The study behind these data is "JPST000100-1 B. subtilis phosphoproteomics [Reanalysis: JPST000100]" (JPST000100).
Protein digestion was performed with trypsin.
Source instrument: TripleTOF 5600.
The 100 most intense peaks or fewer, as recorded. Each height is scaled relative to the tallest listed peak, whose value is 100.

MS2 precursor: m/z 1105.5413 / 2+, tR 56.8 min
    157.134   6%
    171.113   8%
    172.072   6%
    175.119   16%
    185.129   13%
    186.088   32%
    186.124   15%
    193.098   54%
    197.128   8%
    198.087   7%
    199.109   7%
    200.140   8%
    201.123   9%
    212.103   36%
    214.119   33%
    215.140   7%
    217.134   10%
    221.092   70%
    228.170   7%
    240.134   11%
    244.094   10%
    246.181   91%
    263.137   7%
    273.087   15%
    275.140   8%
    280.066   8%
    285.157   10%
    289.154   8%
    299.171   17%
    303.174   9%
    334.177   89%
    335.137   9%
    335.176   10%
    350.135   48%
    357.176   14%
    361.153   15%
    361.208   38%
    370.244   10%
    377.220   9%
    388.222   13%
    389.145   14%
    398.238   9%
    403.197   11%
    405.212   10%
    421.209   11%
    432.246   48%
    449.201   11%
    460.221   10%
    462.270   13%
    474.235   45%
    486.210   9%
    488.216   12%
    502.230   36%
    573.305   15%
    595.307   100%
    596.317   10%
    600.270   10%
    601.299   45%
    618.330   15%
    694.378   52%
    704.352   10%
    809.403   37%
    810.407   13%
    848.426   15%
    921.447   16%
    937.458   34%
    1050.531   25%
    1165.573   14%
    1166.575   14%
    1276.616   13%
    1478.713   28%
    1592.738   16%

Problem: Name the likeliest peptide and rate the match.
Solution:
  GYLANVNGQQDIQDVYADVK: 99%

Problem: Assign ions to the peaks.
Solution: 595.31 (y5) | 246.18 (y2) | 334.18 (b3) | 221.09 (b2) | 193.10 (a2) | 694.38 (y6) | 350.14 (int YAD) | 432.25 (y4) | 601.30 (b6-17) | 361.21 (y3) | 809.40 (y7) | 502.23 (b5-17) | 937.46 (y8) | 214.12 (int NV) | 186.09 (int AN) | 1478.71 (y13) | 299.17 (int LAN) | 1592.74 (y14) | 186.12 (int NV-28) | 618.33 (b6) | 1165.57 (y10) | 357.18 (int QDI) | 1166.58 (y10 13C) | 1276.62 (y11-17) | 810.41 (y7 13C) | 185.13 (int LA) | 449.20 (int DVYA) | 405.21 (b4) | 285.16 (int ANV) | 244.09 (int QD) | 377.22 (a4) | 398.24 (int LANV) | 228.17 (y2-18) | 263.14 (int VY) | 172.07 (int NG) | 157.13 (int LA-28)

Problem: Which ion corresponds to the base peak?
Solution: The ion at m/z 595.307 is y5, corresponding to the last 5 residues (YADVK), charge 1+.